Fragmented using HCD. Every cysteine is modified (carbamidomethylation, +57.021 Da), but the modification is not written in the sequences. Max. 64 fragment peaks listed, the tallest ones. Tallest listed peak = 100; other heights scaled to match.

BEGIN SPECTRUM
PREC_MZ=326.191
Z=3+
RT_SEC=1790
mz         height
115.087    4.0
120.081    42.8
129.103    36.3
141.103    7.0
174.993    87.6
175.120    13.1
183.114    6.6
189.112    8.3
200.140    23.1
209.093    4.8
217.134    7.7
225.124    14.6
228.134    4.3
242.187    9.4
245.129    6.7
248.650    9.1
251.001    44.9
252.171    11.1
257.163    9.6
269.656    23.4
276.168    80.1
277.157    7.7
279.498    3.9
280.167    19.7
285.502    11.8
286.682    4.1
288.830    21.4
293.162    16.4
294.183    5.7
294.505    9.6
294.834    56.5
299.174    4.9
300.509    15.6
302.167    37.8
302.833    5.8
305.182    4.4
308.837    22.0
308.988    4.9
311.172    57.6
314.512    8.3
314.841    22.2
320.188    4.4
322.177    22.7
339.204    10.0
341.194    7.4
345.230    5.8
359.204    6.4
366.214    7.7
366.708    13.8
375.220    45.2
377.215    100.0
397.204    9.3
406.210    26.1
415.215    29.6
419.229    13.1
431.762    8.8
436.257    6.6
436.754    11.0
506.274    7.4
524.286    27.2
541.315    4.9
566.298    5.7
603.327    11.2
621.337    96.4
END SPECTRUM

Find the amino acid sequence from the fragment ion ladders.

The precursor m/z of 326.191 at charge 3+ translates to a neutral mass of 975.551 Da.

y ions: C-terminus first, starting mass water plus a proton (19.018):
y1 175.120: +156.102 = R
y2 276.168: +101.048 = T
y3 377.215: +101.047 = T
y4 524.286: +147.071 = F
y5 621.337: +97.051 = P
End of the y ladder to MH+: 355.22 = an open gap

These steps get as far as (355.22 Da)PFTTR, leaving the gaps open.

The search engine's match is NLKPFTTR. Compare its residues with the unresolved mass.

355.22 Da is NLK, whose residues add up to 355.222.
Whole peptide: calculated 975.550 Da, measured 975.551.

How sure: confident
Ion assignments: imm. F (120.081) | y1 (175.120) | y3²⁺ (189.112) | a2 (200.140) | internal-PF-CO (217.134) | b2 (228.134) | internal-LK (242.187) | internal-PF (245.129) | y2 (276.168) | y5-H2O²⁺ (302.167) | y5²⁺ (311.172) | p-H2O³⁺ (320.188) | b3-NH3 (339.204) | y3-H2O (359.204) | y6-H2O²⁺ (366.214) | y6-NH3²⁺ (366.708) | y6²⁺ (375.220) | y3 (377.215) | y7²⁺ (431.762) | b4-NH3 (436.257) | y4-H2O (506.274) | y4 (524.286) | y5-H2O (603.327) | y5 (621.337)